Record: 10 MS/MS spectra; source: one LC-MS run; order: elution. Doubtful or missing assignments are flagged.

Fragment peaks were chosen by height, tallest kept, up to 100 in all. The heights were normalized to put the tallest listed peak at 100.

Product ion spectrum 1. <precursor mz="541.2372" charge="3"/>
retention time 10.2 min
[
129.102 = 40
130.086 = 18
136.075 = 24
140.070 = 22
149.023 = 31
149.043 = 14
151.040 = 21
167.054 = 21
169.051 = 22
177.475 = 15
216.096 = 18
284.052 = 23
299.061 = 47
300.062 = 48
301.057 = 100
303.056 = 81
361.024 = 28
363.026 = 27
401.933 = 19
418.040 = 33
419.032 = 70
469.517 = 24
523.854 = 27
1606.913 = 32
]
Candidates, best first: unassigned

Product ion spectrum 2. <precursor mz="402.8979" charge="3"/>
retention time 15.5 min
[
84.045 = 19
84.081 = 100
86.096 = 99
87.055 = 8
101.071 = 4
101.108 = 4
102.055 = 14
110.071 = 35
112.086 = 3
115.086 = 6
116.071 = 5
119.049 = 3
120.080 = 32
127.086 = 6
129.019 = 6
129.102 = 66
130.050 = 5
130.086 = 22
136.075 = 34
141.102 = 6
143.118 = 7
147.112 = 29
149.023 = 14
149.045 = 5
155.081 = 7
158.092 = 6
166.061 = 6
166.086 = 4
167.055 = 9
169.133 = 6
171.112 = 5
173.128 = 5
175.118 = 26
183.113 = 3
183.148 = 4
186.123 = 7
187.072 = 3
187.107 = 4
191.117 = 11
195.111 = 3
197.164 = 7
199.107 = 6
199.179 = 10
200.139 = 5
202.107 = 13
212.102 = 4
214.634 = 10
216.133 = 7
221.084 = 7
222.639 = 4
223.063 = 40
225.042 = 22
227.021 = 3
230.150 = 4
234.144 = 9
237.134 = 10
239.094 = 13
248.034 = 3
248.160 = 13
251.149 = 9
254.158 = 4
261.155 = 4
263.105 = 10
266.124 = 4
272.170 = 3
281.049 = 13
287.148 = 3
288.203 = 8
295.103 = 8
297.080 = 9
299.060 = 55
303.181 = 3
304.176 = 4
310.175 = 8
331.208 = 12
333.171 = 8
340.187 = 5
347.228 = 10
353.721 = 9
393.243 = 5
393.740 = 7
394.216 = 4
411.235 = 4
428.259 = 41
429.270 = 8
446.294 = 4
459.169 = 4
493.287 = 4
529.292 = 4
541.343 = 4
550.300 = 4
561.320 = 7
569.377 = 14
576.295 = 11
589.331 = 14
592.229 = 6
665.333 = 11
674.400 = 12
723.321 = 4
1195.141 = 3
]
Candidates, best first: unidentified
A peptide near this m/z would explain some peaks: KGHAVGDIPGVR (3+), giving y1 175.118, b2 186.123, y3 331.208, y4 428.259, b5 493.287, y5 541.343, b7 665.333

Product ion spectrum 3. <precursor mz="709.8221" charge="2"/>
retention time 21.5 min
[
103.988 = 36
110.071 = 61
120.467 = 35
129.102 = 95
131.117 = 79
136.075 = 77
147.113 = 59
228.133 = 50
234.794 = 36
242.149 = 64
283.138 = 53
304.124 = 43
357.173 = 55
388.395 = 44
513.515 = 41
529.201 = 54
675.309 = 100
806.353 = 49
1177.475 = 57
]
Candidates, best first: {"LQNAADMPANMDK": 0.90}
Identified fragments:
675.309,y6
129.102,y1-18
242.149,b2
147.113,y1
283.138,int PAN
806.353,y7

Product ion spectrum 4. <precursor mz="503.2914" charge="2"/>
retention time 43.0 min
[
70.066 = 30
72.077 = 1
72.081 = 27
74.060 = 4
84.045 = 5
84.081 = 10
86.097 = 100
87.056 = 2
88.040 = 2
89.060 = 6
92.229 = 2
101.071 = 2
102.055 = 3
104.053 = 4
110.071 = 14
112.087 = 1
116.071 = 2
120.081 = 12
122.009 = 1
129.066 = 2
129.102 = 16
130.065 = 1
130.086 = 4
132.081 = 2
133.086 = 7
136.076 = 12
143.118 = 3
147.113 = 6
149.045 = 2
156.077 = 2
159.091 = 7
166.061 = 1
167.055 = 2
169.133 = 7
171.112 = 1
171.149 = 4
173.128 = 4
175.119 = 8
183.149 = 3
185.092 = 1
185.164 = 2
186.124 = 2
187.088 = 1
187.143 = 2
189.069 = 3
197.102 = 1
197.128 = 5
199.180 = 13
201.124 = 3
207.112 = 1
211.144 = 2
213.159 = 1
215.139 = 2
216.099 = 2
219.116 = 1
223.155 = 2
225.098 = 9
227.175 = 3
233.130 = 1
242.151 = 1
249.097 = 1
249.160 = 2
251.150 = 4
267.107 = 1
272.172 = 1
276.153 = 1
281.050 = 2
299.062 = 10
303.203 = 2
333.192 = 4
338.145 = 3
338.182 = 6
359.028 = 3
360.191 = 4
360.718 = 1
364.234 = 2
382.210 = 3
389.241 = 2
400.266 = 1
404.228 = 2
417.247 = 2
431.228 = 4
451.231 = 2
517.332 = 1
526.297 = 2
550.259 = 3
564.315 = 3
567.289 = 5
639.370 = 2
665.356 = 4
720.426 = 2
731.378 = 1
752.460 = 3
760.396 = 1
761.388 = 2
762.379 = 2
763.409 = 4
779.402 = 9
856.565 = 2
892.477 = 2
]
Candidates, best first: {"LLNTFLER": 0.80}
Identified fragments:
86.097,imm. L/I
199.180,a2
120.081,imm. F
779.402,y6
175.119,y1
84.045,imm. E-18
74.060,imm. T
665.356,y5
564.315,y4
102.055,imm. E
227.175,b2
892.477,y7
761.388,y6-18
762.379,y6-17
417.247,y3
87.056,imm. N
112.087,imm. R-17

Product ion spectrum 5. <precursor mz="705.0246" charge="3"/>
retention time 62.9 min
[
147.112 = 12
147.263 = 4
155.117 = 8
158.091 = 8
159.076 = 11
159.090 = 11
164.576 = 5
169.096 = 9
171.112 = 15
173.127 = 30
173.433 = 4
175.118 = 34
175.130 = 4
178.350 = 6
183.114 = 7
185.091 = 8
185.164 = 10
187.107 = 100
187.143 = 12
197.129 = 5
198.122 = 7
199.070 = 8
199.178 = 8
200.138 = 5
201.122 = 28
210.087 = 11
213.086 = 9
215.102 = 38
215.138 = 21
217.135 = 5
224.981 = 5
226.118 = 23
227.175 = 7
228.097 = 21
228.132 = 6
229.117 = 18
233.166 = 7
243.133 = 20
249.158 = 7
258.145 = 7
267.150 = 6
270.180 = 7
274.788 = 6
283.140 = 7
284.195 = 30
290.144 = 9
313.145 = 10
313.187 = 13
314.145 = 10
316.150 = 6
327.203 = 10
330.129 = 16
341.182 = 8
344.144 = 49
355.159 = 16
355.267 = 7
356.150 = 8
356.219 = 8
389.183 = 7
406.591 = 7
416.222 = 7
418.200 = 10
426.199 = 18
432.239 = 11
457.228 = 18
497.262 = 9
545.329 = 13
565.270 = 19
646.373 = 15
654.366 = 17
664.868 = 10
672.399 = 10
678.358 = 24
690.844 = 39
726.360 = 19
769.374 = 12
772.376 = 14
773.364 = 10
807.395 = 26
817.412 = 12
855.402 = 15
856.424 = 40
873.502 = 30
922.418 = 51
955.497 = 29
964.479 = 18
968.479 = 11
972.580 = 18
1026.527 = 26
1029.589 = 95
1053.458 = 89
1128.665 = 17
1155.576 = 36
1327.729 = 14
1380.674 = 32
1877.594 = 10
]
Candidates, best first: no peptide assigned

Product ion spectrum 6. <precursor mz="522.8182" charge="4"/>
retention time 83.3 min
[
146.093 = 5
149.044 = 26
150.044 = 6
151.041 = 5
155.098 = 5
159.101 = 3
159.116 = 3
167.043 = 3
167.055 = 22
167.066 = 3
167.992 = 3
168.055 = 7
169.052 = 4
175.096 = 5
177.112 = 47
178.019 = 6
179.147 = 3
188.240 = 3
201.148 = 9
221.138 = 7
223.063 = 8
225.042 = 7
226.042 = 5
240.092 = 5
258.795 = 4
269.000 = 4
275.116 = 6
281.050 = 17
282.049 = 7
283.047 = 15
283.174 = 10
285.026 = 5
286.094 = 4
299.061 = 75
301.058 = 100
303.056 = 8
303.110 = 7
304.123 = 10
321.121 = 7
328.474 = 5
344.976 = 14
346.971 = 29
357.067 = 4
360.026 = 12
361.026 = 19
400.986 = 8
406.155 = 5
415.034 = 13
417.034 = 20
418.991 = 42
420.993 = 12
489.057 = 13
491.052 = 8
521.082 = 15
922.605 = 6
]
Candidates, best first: no peptide assigned

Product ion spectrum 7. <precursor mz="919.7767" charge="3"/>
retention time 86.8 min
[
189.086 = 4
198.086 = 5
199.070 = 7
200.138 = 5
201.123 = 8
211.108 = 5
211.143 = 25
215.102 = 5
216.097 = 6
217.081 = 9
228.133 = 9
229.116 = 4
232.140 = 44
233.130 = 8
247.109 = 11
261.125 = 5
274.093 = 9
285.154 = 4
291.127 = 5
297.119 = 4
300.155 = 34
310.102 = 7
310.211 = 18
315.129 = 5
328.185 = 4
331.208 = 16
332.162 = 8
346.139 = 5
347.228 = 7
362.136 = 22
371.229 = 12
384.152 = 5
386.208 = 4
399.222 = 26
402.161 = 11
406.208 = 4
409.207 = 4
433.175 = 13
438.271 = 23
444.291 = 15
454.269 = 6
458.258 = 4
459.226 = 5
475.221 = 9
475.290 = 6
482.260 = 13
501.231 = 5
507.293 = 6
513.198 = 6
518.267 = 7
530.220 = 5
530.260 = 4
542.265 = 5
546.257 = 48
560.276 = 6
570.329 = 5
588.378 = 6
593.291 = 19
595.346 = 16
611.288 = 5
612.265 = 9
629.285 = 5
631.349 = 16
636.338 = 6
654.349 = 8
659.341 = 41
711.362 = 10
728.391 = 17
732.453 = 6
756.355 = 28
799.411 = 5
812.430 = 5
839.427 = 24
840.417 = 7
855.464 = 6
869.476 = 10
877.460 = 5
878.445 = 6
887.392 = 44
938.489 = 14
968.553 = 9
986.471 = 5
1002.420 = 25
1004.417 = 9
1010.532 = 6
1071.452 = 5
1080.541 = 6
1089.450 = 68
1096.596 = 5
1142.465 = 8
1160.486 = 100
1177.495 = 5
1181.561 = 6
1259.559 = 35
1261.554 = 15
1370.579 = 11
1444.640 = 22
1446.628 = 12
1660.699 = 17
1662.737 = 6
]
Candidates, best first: not identified

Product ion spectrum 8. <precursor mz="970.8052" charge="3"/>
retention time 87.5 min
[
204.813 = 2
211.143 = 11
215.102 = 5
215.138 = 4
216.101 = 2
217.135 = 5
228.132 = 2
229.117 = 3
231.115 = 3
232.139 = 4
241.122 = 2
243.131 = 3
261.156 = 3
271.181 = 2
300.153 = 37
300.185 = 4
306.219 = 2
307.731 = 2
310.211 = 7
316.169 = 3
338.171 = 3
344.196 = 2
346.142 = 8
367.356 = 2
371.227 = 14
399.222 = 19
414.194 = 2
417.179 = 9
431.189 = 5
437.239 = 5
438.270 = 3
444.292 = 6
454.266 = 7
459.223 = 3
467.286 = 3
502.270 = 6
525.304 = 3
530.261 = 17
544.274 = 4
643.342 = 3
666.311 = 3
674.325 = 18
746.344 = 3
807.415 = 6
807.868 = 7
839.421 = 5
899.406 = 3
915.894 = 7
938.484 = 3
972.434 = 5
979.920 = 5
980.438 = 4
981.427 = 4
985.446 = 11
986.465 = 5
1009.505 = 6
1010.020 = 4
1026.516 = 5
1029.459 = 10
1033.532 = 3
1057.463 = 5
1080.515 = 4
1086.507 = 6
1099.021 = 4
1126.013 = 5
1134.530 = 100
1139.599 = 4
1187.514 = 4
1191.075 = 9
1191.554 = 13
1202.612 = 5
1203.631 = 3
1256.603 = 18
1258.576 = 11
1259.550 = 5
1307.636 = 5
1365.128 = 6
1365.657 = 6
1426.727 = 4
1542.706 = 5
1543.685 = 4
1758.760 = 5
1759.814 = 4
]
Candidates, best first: not identified

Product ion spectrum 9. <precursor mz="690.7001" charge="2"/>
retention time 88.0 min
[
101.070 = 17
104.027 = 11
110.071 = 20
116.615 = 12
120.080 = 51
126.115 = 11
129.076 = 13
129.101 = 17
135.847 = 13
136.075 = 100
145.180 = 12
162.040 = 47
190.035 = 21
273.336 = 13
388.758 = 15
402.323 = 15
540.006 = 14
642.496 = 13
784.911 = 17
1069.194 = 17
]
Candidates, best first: no peptide assigned

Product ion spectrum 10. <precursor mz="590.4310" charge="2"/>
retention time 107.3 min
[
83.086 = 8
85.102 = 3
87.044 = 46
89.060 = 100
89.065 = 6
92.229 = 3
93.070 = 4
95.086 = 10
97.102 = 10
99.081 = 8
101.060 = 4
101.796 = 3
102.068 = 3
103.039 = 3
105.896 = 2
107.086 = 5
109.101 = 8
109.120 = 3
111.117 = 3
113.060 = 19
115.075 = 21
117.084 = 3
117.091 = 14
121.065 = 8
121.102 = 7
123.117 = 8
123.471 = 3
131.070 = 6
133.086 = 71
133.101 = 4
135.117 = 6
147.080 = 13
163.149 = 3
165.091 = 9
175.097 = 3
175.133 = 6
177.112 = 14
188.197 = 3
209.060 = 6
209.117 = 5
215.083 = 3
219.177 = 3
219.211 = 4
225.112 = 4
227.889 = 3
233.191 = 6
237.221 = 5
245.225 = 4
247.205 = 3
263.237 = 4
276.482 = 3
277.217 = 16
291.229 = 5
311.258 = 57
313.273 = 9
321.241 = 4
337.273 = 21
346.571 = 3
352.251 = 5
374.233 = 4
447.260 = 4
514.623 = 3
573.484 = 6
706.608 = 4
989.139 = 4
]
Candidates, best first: unassigned

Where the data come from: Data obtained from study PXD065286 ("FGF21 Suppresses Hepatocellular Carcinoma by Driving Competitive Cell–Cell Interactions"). In terms of species, the sample is from Canis lupus familiaris. MDCK cells with Tet-induced Scrib shRNA, biotin-switch assay, S-nitrosylated cysteines labelled with iodoTMT, anti-FLAG immunoprecipitation of ASK1, tryptic digestion, LC-MS/MS on Q Exactive. Sample conditions: strain: MDCK; material: cells; genotype: FLAG-tagged ASK1 stable expression with tetracycline-inducible Scrib shRNA; extract: biotin switch, anti-FLAG immunoprecipitation of ASK1, trypsin digest. Proteolytic enzyme: trypsin. Spectrometer: Q Exactive.